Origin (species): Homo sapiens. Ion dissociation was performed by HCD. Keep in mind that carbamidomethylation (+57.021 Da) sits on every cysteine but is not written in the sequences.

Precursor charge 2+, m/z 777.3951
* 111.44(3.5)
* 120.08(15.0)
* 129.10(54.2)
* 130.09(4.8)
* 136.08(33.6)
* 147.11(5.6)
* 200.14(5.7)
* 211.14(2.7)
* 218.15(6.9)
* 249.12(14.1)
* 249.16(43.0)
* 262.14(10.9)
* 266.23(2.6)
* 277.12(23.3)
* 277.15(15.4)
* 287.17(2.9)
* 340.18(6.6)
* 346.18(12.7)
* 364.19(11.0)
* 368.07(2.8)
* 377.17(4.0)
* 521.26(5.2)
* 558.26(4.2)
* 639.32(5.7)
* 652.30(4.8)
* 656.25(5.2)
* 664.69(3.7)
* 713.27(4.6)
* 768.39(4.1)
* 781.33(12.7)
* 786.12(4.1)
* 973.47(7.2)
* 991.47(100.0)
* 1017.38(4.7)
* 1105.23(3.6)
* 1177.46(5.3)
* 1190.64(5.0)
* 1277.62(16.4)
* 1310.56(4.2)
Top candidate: YISAKPLEMSSEAK
Confidence: 99%
Mods: none
Molecular formula: C68H112N16O23S
Theoretical neutral mass: 1552.7807 Da
Error: -3.2 ppm
Intensity explained: 76%
Bond coverage: 8 of 13
Protein match: StAR-related lipid transfer protein 7, mitochondrial (STARD7, Q9NQZ5)
Location: 335-348
Taxon: Homo sapiens
Observed mass: 1552.776 Da
Order not fixed by the main ion series: Y1-I2, A4-K5, P6-L7, S10-E12
Fragment annotation: 991.47 y9; 129.10 y1-H2O; 249.16 a2; 136.08 immonium Y; 1277.62 y12; 277.15 b2; 346.18 b3-H2O; 781.33 y7; 364.19 b3; 973.47 y9-H2O; 218.15 y2; 340.18 internal PLE; 200.14 y2-H2O; 639.32 y12++; 147.11 y1; 521.26 y5; 130.09 y1-NH3; 652.30 y6; 558.26 internal PLEMS; 768.39 p-H2O++; 287.17 internal SAK; 211.14 internal PL